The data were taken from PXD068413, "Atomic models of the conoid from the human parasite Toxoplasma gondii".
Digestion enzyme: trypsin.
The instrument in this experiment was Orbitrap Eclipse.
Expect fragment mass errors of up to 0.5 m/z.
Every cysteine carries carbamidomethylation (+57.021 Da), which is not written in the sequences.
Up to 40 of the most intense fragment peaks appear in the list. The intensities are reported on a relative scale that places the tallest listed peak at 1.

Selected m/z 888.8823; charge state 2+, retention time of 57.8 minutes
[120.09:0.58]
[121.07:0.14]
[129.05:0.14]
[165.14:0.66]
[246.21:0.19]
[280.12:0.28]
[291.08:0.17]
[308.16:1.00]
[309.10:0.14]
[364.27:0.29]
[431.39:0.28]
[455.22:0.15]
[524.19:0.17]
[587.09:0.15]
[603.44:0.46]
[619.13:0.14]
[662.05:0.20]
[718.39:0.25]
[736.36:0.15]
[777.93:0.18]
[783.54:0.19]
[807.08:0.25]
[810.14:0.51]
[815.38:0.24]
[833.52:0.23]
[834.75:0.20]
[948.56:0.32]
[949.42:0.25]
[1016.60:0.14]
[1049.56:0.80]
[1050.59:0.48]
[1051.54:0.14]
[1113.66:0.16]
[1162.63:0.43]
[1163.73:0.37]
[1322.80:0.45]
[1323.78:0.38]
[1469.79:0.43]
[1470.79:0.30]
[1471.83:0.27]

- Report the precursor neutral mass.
  Applying (m/z − 1.00728) × 2 yields 1775.750 Da.

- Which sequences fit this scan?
  FCFCLTDDDGDGKVK
Match confidence: 0.99
Alternative assignments: none

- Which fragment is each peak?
  246.21  y2
431.39  y4
603.44  y6
718.39  y7
833.52  y8
948.56  y9
1049.56  y10
1162.63  y11
1322.80  y12
662.05  y12(2+)
1469.79  y13
308.16  b2
455.22  b3
280.12  a2
815.38  y14(2+) or y8-H2O
1050.59  y10+i
1163.73  y11+i
1323.78  y12+i
1470.79  y13+i

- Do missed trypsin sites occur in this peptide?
  Uncut after K13; total 1.

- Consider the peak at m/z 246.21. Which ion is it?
  For m/z 246.21, the assignment is y2: the last 2 residues (VK), charge 1+.

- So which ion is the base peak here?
  The signal at m/z 308.16 is annotated b2: the first 2 residues (FC), charge 1+.

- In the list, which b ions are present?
  b2 and b3.